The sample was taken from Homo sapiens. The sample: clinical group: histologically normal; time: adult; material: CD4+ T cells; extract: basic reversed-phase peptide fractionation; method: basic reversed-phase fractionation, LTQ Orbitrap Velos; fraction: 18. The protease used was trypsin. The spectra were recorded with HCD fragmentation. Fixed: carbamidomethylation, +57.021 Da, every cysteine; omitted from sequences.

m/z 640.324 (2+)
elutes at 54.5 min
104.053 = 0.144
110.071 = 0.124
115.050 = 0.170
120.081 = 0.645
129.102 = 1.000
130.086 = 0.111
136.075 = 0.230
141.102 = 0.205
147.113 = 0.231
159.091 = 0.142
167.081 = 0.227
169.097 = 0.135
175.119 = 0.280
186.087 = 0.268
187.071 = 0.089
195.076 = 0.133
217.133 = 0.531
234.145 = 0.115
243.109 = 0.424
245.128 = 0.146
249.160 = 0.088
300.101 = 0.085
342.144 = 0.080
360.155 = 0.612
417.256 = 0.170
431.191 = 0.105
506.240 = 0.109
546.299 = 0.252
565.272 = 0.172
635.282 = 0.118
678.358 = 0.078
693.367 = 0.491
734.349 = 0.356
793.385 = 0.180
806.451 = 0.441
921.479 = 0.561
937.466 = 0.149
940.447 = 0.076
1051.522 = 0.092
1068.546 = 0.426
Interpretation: [+43.0058]-APFDLFENRK
Probability correct: 99%
PTMs: carbamylation on the N-terminus; Chemical formula: C58H86N16O17; Monoisotopic mass: 1278.6357 Da; Matched intensity: 56%; Bonds covered: 8 of 9; Protein match: Heat shock protein HSP 90-alpha (HSP90AA1, P07900); Protein positions: 347-356; Observed mass: 1278.633 Da; Order taken from the database: N8-R9
Interpreted peaks: 115.050: b1, 120.081: F immonium, 129.102: y1-H2O, 130.086: y1-NH3, 147.113: y1, 360.155: internal PFD, 417.256: y3, 546.299: y4, 693.367: y5, 734.349: b6, 806.451: y6, 921.479: y7, 1051.522: y8-NH3, 1068.546: y8